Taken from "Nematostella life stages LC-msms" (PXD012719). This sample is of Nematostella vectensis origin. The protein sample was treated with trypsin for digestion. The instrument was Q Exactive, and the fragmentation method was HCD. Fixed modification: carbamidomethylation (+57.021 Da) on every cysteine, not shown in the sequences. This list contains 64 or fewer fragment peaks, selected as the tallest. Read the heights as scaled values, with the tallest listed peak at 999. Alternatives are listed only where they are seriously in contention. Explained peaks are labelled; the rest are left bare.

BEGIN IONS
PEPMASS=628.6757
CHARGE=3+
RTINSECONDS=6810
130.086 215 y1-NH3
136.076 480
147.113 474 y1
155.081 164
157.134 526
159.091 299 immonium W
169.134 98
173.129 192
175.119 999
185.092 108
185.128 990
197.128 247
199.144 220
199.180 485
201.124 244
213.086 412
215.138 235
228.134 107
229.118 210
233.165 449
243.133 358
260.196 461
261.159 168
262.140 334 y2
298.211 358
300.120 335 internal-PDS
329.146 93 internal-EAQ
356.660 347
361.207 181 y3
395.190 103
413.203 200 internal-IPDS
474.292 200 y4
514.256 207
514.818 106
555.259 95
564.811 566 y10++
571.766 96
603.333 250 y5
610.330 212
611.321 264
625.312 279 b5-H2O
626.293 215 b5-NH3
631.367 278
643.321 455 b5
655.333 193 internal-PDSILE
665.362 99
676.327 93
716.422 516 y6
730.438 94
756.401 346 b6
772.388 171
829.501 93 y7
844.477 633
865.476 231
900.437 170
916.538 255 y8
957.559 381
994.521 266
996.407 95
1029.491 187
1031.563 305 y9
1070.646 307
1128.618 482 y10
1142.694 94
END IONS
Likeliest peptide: WKEAQIPDSILEIVDK
Conf.: very strong
Molecular formula: C86H138N20O27
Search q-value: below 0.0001
Source protein: Probable ATP-dependent RNA helicase DDX23 (NEMVEDRAFT_v1g228991, A7RYA5)
Location: 352-367
Stretches of unproven order: W1-Q5
Further peaks fit a co-eluting peptide: IALLNVELELK (2+, m/z 627.89): b2 185.128, y2 260.196, b3 298.211, y5 631.367, y6 730.438, y7 844.477, y8 957.559, y9 1070.646